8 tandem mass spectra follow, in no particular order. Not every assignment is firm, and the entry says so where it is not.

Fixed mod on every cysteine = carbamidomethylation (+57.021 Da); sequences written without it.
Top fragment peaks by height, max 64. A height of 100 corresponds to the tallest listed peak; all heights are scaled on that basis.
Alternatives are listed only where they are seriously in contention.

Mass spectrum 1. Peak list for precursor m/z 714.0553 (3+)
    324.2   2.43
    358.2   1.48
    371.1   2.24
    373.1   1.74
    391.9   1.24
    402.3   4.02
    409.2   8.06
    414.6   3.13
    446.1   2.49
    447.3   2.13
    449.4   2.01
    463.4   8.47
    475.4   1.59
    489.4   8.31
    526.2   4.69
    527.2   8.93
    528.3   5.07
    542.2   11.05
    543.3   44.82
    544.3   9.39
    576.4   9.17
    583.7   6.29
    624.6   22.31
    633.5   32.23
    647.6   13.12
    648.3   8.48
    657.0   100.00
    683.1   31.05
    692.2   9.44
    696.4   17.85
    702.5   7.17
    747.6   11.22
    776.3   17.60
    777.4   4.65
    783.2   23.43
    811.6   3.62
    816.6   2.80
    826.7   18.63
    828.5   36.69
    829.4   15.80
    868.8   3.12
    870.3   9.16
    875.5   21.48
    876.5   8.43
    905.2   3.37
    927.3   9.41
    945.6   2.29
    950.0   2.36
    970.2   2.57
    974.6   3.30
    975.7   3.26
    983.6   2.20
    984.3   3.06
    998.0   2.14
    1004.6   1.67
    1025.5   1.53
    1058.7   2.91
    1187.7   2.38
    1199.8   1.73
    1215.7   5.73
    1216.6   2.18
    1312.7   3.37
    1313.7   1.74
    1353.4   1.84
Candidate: QR[+28.0313]LPFSAPPGSVVEASSNLR (0.85)
Fragment matches:
    324.2   2.43 [y6(2+)]
    358.2   1.48 [unassigned]
    371.1   2.24 [unassigned]
    373.1   1.74 [unassigned]
    391.9   1.24 [unassigned]
    402.3   4.02 [y3]
    409.2   8.06 [unassigned]
    414.6   3.13 [unassigned]
    446.1   2.49 [unassigned]
    447.3   2.13 [unassigned]
    449.4   2.01 [unassigned]
    463.4   8.47 [b8(2+)]
    475.4   1.59 [unassigned]
    489.4   8.31 [y4]
    526.2   4.69 [unassigned]
    527.2   8.93 [unassigned]
    528.3   5.07 [unassigned]
    542.2   11.05 [unassigned]
    543.3   44.82 [unassigned]
    544.3   9.39 [unassigned]
    576.4   9.17 [y5]
    583.7   6.29 [unassigned]
    624.6   22.31 [b12-18(2+)]
    633.5   32.23 [b12(2+)]
    647.6   13.12 [unassigned]
    648.3   8.48 [unassigned]
    657.0   100.00 [y13(2+)]
    683.1   31.05 [b13(2+)]
    692.2   9.44 [y14(2+)]
    696.4   17.85 [unassigned]
    702.5   7.17 [unassigned]
    747.6   11.22 [b14(2+)]
    776.3   17.60 [y7]
    777.4   4.65 [y7+i]
    783.2   23.43 [b15(2+)]
    811.6   3.62 [unassigned]
    816.6   2.80 [unassigned]
    826.7   18.63 [b16(2+)]
    828.5   36.69 [b7]
    829.4   15.80 [b7+i]
    868.8   3.12 [unassigned]
    870.3   9.16 [b17(2+)]
    875.5   21.48 [y8]
    876.5   8.43 [y8+i]
    905.2   3.37 [unassigned]
    927.3   9.41 [b18(2+)]
    945.6   2.29 [unassigned]
    950.0   2.36 [unassigned]
    970.2   2.57 [unassigned]
    974.6   3.30 [y9]
    975.7   3.26 [unassigned]
    983.6   2.20 [b19(2+)]
    984.3   3.06 [unassigned]
    998.0   2.14 [unassigned]
    1004.6   1.67 [unassigned]
    1025.5   1.53 [unassigned]
    1058.7   2.91 [unassigned]
    1187.7   2.38 [unassigned]
    1199.8   1.73 [unassigned]
    1215.7   5.73 [y12]
    1216.6   2.18 [y12+i]
    1312.7   3.37 [y13]
    1313.7   1.74 [y13+i]
    1353.4   1.84 [unassigned]

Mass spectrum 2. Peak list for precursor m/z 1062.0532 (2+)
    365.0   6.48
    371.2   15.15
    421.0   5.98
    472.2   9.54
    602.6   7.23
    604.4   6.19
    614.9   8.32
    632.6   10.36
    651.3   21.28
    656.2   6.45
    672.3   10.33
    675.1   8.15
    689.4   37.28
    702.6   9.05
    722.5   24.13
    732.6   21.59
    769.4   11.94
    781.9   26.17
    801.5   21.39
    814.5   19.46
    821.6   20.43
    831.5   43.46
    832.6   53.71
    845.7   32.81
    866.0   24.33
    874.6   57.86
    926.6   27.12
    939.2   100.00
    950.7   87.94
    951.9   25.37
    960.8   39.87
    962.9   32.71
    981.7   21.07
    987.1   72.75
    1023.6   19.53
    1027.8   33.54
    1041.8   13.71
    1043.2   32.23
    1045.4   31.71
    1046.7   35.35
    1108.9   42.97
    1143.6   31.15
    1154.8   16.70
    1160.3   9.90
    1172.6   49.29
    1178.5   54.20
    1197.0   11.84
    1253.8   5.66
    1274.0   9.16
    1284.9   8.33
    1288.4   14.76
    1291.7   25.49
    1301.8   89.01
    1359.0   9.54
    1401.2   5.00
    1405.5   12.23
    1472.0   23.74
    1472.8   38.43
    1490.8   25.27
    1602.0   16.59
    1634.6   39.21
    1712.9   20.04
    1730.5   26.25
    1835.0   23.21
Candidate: VEM[+15.9949]LDNLLDIEVAYSLLR with an M+1 precursor (0.85)
Fragment matches:
    365.0   6.48 [unassigned]
    371.2   15.15 [unassigned]
    421.0   5.98 [unassigned]
    472.2   9.54 [unassigned]
    602.6   7.23 [unassigned]
    604.4   6.19 [b5]
    614.9   8.32 [unassigned]
    632.6   10.36 [unassigned]
    651.3   21.28 [y5]
    656.2   6.45 [unassigned]
    672.3   10.33 [unassigned]
    675.1   8.15 [unassigned]
    689.4   37.28 [unassigned]
    702.6   9.05 [unassigned]
    722.5   24.13 [y6]
    732.6   21.59 [unassigned]
    769.4   11.94 [unassigned]
    781.9   26.17 [unassigned]
    801.5   21.39 [unassigned]
    814.5   19.46 [b7-17]
    821.6   20.43 [y7]
    831.5   43.46 [b7]
    832.6   53.71 [unassigned]
    845.7   32.81 [unassigned]
    866.0   24.33 [unassigned]
    874.6   57.86 [unassigned]
    926.6   27.12 [b8-18]
    939.2   100.00 [unassigned]
    950.7   87.94 [y8]
    951.9   25.37 [unassigned]
    960.8   39.87 [unassigned]
    962.9   32.71 [unassigned]
    981.7   21.07 [unassigned]
    987.1   72.75 [unassigned]
    1023.6   19.53 [unassigned]
    1027.8   33.54 [unassigned]
    1041.8   13.71 [unassigned]
    1043.2   32.23 [unassigned]
    1045.4   31.71 [unassigned]
    1046.7   35.35 [unassigned]
    1108.9   42.97 [unassigned]
    1143.6   31.15 [unassigned]
    1154.8   16.70 [b10-18]
    1160.3   9.90 [unassigned]
    1172.6   49.29 [b10]
    1178.5   54.20 [y10]
    1197.0   11.84 [unassigned]
    1253.8   5.66 [unassigned]
    1274.0   9.16 [unassigned]
    1284.9   8.33 [unassigned]
    1288.4   14.76 [unassigned]
    1291.7   25.49 [y11]
    1301.8   89.01 [b11]
    1359.0   9.54 [unassigned]
    1401.2   5.00 [unassigned]
    1405.5   12.23 [unassigned]
    1472.0   23.74 [b13]
    1472.8   38.43 [unassigned]
    1490.8   25.27 [unassigned]
    1602.0   16.59 [unassigned]
    1634.6   39.21 [unassigned]
    1712.9   20.04 [unassigned]
    1730.5   26.25 [unassigned]
    1835.0   23.21 [b16]

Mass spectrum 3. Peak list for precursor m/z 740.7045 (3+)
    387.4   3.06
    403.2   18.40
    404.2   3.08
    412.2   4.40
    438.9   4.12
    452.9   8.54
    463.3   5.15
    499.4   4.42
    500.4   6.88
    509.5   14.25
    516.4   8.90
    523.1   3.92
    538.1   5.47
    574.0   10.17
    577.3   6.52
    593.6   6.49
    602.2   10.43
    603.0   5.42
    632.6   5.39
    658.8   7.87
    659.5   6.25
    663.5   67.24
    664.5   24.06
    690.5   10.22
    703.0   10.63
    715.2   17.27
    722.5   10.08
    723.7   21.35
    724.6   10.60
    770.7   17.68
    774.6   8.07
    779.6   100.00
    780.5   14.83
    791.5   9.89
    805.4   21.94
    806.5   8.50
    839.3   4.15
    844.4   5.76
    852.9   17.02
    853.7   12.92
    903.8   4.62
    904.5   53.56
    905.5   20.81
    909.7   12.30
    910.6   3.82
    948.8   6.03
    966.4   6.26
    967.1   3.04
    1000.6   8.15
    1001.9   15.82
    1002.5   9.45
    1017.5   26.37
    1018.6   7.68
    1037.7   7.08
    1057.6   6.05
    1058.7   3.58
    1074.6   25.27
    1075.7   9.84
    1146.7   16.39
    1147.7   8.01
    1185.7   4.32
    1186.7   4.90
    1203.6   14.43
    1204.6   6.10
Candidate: unknown

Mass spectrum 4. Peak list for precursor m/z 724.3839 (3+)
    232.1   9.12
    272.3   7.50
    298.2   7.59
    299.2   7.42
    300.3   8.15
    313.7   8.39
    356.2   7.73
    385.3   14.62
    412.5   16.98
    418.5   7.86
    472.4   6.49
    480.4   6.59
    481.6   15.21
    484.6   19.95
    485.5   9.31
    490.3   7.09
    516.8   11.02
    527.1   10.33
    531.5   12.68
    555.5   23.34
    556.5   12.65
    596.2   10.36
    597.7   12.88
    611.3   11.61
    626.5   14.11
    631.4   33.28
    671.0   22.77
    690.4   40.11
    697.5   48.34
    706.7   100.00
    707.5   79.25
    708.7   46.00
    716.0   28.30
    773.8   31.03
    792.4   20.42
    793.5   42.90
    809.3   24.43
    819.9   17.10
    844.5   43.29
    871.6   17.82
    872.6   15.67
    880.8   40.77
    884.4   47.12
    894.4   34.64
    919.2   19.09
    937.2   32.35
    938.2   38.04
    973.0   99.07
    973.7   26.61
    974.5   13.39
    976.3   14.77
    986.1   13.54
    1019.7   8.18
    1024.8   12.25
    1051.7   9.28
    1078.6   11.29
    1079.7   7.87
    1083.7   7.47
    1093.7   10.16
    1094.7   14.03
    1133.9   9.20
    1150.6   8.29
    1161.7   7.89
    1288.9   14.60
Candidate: NLALCPANH[+15.9949]APLQEAAVIPR (0.35); NLALCPANHAP[+15.9949]LQEAAVIPR (0.20); NLALCP[+15.9949]ANHAPLQEAAVIPR (0.15)
Fragment matches (best match):
    232.1   9.12 [unassigned]
    272.3   7.50 [y2]
    298.2   7.59 [unassigned]
    299.2   7.42 [unassigned]
    300.3   8.15 [unassigned]
    313.7   8.39 [y6(2+)]
    356.2   7.73 [unassigned]
    385.3   14.62 [y3]
    412.5   16.98 [unassigned]
    418.5   7.86 [unassigned]
    472.4   6.49 [unassigned]
    480.4   6.59 [unassigned]
    481.6   15.21 [unassigned]
    484.6   19.95 [unassigned]
    485.5   9.31 [unassigned]
    490.3   7.09 [unassigned]
    516.8   11.02 [unassigned]
    527.1   10.33 [unassigned]
    531.5   12.68 [unassigned]
    555.5   23.34 [y5]
    556.5   12.65 [unassigned]
    596.2   10.36 [unassigned]
    597.7   12.88 [unassigned]
    611.3   11.61 [unassigned]
    626.5   14.11 [y6]
    631.4   33.28 [unassigned]
    671.0   22.77 [unassigned]
    690.4   40.11 [unassigned]
    697.5   48.34 [unassigned]
    706.7   100.00 [unassigned]
    707.5   79.25 [unassigned]
    708.7   46.00 [unassigned]
    716.0   28.30 [unassigned]
    773.8   31.03 [b14(2+)]
    792.4   20.42 [unassigned]
    793.5   42.90 [unassigned]
    809.3   24.43 [b15(2+)]
    819.9   17.10 [unassigned]
    844.5   43.29 [b16(2+)]
    871.6   17.82 [y16-18(2+)]
    872.6   15.67 [unassigned]
    880.8   40.77 [y16(2+)]
    884.4   47.12 [unassigned]
    894.4   34.64 [b17(2+)]
    919.2   19.09 [unassigned]
    937.2   32.35 [y17(2+)]
    938.2   38.04 [unassigned]
    973.0   99.07 [y18(2+)]
    973.7   26.61 [unassigned]
    974.5   13.39 [unassigned]
    976.3   14.77 [unassigned]
    986.1   13.54 [unassigned]
    1019.7   8.18 [unassigned]
    1024.8   12.25 [unassigned]
    1051.7   9.28 [unassigned]
    1078.6   11.29 [b10]
    1079.7   7.87 [b10+i]
    1083.7   7.47 [unassigned]
    1093.7   10.16 [y10]
    1094.7   14.03 [unassigned]
    1133.9   9.20 [unassigned]
    1150.6   8.29 [unassigned]
    1161.7   7.89 [unassigned]
    1288.9   14.60 [unassigned]

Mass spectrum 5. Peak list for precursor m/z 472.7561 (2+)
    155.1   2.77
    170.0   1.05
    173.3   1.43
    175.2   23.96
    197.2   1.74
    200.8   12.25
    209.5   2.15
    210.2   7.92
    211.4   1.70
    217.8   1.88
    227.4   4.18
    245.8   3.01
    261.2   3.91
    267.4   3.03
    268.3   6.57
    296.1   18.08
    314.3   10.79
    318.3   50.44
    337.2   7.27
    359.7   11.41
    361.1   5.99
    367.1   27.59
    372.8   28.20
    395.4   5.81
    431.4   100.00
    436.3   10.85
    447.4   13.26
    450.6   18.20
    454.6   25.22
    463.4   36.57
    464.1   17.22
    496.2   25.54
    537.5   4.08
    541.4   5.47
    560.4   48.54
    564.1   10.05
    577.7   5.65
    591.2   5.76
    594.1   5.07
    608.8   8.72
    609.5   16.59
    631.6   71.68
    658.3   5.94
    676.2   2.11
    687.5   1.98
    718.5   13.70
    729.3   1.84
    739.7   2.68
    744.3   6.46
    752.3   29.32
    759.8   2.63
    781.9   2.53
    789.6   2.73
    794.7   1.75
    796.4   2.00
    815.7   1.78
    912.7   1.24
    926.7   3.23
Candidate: EAIAELE[+14.0157]R (0.90)
Fragment matches:
    155.1   2.77 [unassigned]
    170.0   1.05 [unassigned]
    173.3   1.43 [unassigned]
    175.2   23.96 [y1]
    197.2   1.74 [unassigned]
    200.8   12.25 [unassigned]
    209.5   2.15 [unassigned]
    210.2   7.92 [unassigned]
    211.4   1.70 [unassigned]
    217.8   1.88 [unassigned]
    227.4   4.18 [unassigned]
    245.8   3.01 [unassigned]
    261.2   3.91 [unassigned]
    267.4   3.03 [unassigned]
    268.3   6.57 [unassigned]
    296.1   18.08 [unassigned]
    314.3   10.79 [b3]
    318.3   50.44 [y2]
    337.2   7.27 [unassigned]
    359.7   11.41 [unassigned]
    361.1   5.99 [unassigned]
    367.1   27.59 [unassigned]
    372.8   28.20 [y6(2+)]
    395.4   5.81 [unassigned]
    431.4   100.00 [y3]
    436.3   10.85 [unassigned]
    447.4   13.26 [unassigned]
    450.6   18.20 [unassigned]
    454.6   25.22 [unassigned]
    463.4   36.57 [precursor-18(2+)]
    464.1   17.22 [unassigned]
    496.2   25.54 [b5-18]
    537.5   4.08 [unassigned]
    541.4   5.47 [unassigned]
    560.4   48.54 [y4]
    564.1   10.05 [unassigned]
    577.7   5.65 [unassigned]
    591.2   5.76 [unassigned]
    594.1   5.07 [unassigned]
    608.8   8.72 [unassigned]
    609.5   16.59 [b6-18]
    631.6   71.68 [y5]
    658.3   5.94 [unassigned]
    676.2   2.11 [unassigned]
    687.5   1.98 [unassigned]
    718.5   13.70 [unassigned]
    729.3   1.84 [unassigned]
    739.7   2.68 [unassigned]
    744.3   6.46 [unassigned]
    752.3   29.32 [unassigned]
    759.8   2.63 [unassigned]
    781.9   2.53 [unassigned]
    789.6   2.73 [unassigned]
    794.7   1.75 [unassigned]
    796.4   2.00 [unassigned]
    815.7   1.78 [unassigned]
    912.7   1.24 [unassigned]
    926.7   3.23 [unassigned]

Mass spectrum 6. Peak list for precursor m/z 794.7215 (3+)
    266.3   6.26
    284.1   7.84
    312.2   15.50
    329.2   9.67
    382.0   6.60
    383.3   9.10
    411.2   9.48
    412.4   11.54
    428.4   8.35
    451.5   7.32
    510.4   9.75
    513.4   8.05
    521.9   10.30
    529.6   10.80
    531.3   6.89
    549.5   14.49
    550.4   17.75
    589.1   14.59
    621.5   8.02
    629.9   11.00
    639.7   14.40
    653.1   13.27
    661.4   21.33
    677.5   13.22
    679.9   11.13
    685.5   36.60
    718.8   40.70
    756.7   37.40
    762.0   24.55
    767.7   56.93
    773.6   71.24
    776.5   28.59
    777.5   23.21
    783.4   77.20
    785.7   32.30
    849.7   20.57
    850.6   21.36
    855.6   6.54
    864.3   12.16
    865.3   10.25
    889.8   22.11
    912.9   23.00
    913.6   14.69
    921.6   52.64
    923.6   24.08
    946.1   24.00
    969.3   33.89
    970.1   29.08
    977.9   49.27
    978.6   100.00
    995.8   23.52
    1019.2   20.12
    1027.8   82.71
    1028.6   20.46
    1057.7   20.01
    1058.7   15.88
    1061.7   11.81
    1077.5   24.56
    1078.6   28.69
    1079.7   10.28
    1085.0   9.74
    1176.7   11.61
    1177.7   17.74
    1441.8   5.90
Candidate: NN[+0.9840]VVINYKDM[+15.9949]NHTNSYGIIR (0.45); N[+0.9840]NVVINYKDM[+15.9949]NHTNSYGIIR (0.45)
Fragment matches (best match):
    266.3   6.26 [unassigned]
    284.1   7.84 [unassigned]
    312.2   15.50 [b3-17]
    329.2   9.67 [b3]
    382.0   6.60 [unassigned]
    383.3   9.10 [y3-18]
    411.2   9.48 [b4-17]
    412.4   11.54 [unassigned]
    428.4   8.35 [b4]
    451.5   7.32 [unassigned]
    510.4   9.75 [unassigned]
    513.4   8.05 [unassigned]
    521.9   10.30 [unassigned]
    529.6   10.80 [unassigned]
    531.3   6.89 [unassigned]
    549.5   14.49 [unassigned]
    550.4   17.75 [unassigned]
    589.1   14.59 [unassigned]
    621.5   8.02 [y5]
    629.9   11.00 [unassigned]
    639.7   14.40 [unassigned]
    653.1   13.27 [unassigned]
    661.4   21.33 [y11(2+) or b17(3+)]
    677.5   13.22 [unassigned]
    679.9   11.13 [unassigned]
    685.5   36.60 [y17(3+)]
    718.8   40.70 [y12(2+)]
    756.7   37.40 [y19(3+)]
    762.0   24.55 [unassigned]
    767.7   56.93 [unassigned]
    773.6   71.24 [unassigned]
    776.5   28.59 [unassigned]
    777.5   23.21 [unassigned]
    783.4   77.20 [unassigned]
    785.7   32.30 [unassigned]
    849.7   20.57 [unassigned]
    850.6   21.36 [unassigned]
    855.6   6.54 [y14-18(2+)]
    864.3   12.16 [y14(2+)]
    865.3   10.25 [unassigned]
    889.8   22.11 [unassigned]
    912.9   23.00 [unassigned]
    913.6   14.69 [unassigned]
    921.6   52.64 [y15(2+)]
    923.6   24.08 [y8]
    946.1   24.00 [unassigned]
    969.3   33.89 [unassigned]
    970.1   29.08 [unassigned]
    977.9   49.27 [y16(2+)]
    978.6   100.00 [unassigned]
    995.8   23.52 [unassigned]
    1019.2   20.12 [unassigned]
    1027.8   82.71 [y17(2+)]
    1028.6   20.46 [unassigned]
    1057.7   20.01 [unassigned]
    1058.7   15.88 [unassigned]
    1061.7   11.81 [b9]
    1077.5   24.56 [y18(2+)]
    1078.6   28.69 [unassigned]
    1079.7   10.28 [unassigned]
    1085.0   9.74 [unassigned]
    1176.7   11.61 [unassigned]
    1177.7   17.74 [unassigned]
    1441.8   5.90 [b12-18]

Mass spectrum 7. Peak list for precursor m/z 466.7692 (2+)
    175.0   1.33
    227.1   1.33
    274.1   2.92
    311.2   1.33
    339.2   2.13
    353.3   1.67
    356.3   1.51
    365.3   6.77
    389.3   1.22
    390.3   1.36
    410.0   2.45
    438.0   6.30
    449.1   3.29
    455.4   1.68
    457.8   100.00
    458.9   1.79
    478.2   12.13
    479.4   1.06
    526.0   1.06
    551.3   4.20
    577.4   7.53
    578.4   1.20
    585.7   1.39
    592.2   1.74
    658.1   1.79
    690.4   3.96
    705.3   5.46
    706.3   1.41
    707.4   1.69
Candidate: QNIVLW[+3.9949]R (0.90)
Fragment matches:
    175.0   1.33 [unassigned]
    227.1   1.33 [unassigned]
    274.1   2.92 [unassigned]
    311.2   1.33 [unassigned]
    339.2   2.13 [b3-17]
    353.3   1.67 [unassigned]
    356.3   1.51 [unassigned]
    365.3   6.77 [y2]
    389.3   1.22 [unassigned]
    390.3   1.36 [unassigned]
    410.0   2.45 [unassigned]
    438.0   6.30 [unassigned]
    449.1   3.29 [unassigned]
    455.4   1.68 [unassigned]
    457.8   100.00 [precursor-18(2+)]
    458.9   1.79 [unassigned]
    478.2   12.13 [y3]
    479.4   1.06 [y3+i]
    526.0   1.06 [unassigned]
    551.3   4.20 [b5-17]
    577.4   7.53 [y4]
    578.4   1.20 [y4+i]
    585.7   1.39 [unassigned]
    592.2   1.74 [unassigned]
    658.1   1.79 [unassigned]
    690.4   3.96 [y5]
    705.3   5.46 [unassigned]
    706.3   1.41 [unassigned]
    707.4   1.69 [unassigned]

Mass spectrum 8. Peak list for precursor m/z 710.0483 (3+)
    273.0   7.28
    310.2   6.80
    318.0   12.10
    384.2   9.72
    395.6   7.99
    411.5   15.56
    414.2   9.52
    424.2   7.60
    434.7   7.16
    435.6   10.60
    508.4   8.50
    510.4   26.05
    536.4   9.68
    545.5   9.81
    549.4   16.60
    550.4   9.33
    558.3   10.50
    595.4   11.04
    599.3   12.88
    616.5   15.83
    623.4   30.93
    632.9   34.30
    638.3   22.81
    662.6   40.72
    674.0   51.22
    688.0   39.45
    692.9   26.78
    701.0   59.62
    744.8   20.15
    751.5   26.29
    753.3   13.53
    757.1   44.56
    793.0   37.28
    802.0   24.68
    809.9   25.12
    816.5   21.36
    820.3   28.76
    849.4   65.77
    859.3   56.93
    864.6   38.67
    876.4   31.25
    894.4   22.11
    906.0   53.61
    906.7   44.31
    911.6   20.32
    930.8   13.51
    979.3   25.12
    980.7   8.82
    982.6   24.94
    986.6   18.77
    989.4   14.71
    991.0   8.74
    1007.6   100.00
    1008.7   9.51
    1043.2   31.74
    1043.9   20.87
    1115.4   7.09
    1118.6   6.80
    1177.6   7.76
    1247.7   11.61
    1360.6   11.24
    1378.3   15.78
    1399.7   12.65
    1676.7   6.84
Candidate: [+26.0157]-QYINAIKDYELQLVTYK (0.80)
Fragment matches:
    273.0   7.28 [unassigned]
    310.2   6.80 [y2]
    318.0   12.10 [b2]
    384.2   9.72 [unassigned]
    395.6   7.99 [unassigned]
    411.5   15.56 [y3]
    414.2   9.52 [b3-17]
    424.2   7.60 [unassigned]
    434.7   7.16 [unassigned]
    435.6   10.60 [unassigned]
    508.4   8.50 [unassigned]
    510.4   26.05 [y4]
    536.4   9.68 [unassigned]
    545.5   9.81 [b4]
    549.4   16.60 [unassigned]
    550.4   9.33 [unassigned]
    558.3   10.50 [unassigned]
    595.4   11.04 [unassigned]
    599.3   12.88 [b5-17]
    616.5   15.83 [b5]
    623.4   30.93 [y5]
    632.9   34.30 [b10(2+)]
    638.3   22.81 [unassigned]
    662.6   40.72 [unassigned]
    674.0   51.22 [unassigned]
    688.0   39.45 [unassigned]
    692.9   26.78 [unassigned]
    701.0   59.62 [unassigned]
    744.8   20.15 [unassigned]
    751.5   26.29 [y6]
    753.3   13.53 [b12(2+)]
    757.1   44.56 [y12(2+)]
    793.0   37.28 [unassigned]
    802.0   24.68 [unassigned]
    809.9   25.12 [b13(2+)]
    816.5   21.36 [unassigned]
    820.3   28.76 [unassigned]
    849.4   65.77 [y14(2+)]
    859.3   56.93 [b14(2+)]
    864.6   38.67 [y7]
    876.4   31.25 [unassigned]
    894.4   22.11 [unassigned]
    906.0   53.61 [y15(2+)]
    906.7   44.31 [unassigned]
    911.6   20.32 [unassigned]
    930.8   13.51 [unassigned]
    979.3   25.12 [unassigned]
    980.7   8.82 [unassigned]
    982.6   24.94 [b16-18(2+)]
    986.6   18.77 [unassigned]
    989.4   14.71 [unassigned]
    991.0   8.74 [unassigned]
    1007.6   100.00 [unassigned]
    1008.7   9.51 [unassigned]
    1043.2   31.74 [unassigned]
    1043.9   20.87 [unassigned]
    1115.4   7.09 [unassigned]
    1118.6   6.80 [b9-17]
    1177.6   7.76 [unassigned]
    1247.7   11.61 [unassigned]
    1360.6   11.24 [unassigned]
    1378.3   15.78 [unassigned]
    1399.7   12.65 [y11]
    1676.7   6.84 [unassigned]

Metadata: Sample: Homo sapiens. Protein cleavage by trypsin. Fragments were measured at unit resolution, so match them within 0.5 m/z.